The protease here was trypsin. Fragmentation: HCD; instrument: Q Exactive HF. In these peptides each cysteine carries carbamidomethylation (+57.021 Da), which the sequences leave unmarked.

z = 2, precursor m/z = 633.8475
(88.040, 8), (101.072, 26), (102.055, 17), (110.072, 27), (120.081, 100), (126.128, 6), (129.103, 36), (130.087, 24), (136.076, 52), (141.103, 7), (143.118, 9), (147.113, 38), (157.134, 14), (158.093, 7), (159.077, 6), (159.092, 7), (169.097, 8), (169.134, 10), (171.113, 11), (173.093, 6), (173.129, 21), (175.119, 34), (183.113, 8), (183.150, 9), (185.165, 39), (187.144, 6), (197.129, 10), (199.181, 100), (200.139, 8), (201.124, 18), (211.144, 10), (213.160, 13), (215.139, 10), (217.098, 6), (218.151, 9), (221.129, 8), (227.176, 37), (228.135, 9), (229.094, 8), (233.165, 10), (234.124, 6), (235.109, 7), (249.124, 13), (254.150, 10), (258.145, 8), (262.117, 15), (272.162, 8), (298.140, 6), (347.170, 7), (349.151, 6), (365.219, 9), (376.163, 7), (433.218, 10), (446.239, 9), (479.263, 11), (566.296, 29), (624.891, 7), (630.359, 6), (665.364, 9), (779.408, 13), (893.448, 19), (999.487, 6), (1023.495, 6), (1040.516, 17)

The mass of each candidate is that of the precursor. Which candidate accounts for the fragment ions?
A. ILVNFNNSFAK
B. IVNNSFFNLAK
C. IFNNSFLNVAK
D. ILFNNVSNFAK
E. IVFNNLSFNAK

Answer: D (ILFNNVSNFAK). Tally of matched b and y ions: 6 for A, 3 for B, 2 for C, 10 for D and 5 for E.

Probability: 99%
Peaks accounted for: 147.113 [y1] | 218.151 [y2] | 365.219 [y3] | 479.263 [y4] | 566.296 [y5] | 665.364 [y6] | 779.408 [y7] | 893.448 [y8] | 1040.516 [y9] | 227.176 [b2] | 129.103 [y1-H2O] | 130.087 [y1-NH3] | 200.139 [y2-H2O] | 201.124 [y2-NH3] | 1023.495 [y9-NH3] | 199.181 [a2] | 229.094 [int. NN] | 234.124 [int. FN-CO] | 262.117 [int. FN] | 349.151 [int. SNF] | 376.163 [int. FNN] | 120.081 [Imm-F]